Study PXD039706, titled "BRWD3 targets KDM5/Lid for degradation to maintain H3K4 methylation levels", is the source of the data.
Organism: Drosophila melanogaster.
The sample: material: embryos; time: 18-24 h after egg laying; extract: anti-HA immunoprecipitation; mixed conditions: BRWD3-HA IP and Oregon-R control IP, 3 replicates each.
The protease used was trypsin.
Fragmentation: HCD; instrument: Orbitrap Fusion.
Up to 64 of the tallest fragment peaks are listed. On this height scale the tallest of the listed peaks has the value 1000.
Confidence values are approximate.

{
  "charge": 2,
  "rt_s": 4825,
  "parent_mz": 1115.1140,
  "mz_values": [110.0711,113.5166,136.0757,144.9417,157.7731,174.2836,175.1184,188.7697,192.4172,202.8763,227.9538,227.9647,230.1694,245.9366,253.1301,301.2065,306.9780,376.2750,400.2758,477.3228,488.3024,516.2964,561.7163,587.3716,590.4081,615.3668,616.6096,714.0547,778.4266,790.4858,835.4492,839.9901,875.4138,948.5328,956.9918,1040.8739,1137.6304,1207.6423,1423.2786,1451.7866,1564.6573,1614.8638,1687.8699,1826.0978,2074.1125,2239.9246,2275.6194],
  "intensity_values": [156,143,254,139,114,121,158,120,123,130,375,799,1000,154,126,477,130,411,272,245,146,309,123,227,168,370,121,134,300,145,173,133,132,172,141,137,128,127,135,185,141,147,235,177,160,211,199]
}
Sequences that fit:
* (+229.16)-ANTVYGLGFASEAELTK(+229.16) (confident)
Mods: a TMT 6/10/11-plex tag on the N-terminus and a TMT 6/10/11-plex tag on K17
Chemical formula: C95[13C]8H163N21[15N]2O31
Measured neutral mass: 2228.213 Da
Fragment ions: 230.1694 cleaved tag | 301.2065 b(1) | 376.2750 y(1) | 615.3668 b(4) | 516.2964 b(3) | 778.4266 b(5) | 136.0757 Y immonium | 477.3228 y(2) | 587.3716 a(4) | 1451.7866 y(12) | 835.4492 b(6) | 948.5328 b(7) | 590.4081 y(3) | 1614.8638 y(13) | 488.3024 a(3) | 790.4858 y(5) | 1207.6423 y(9)-NH3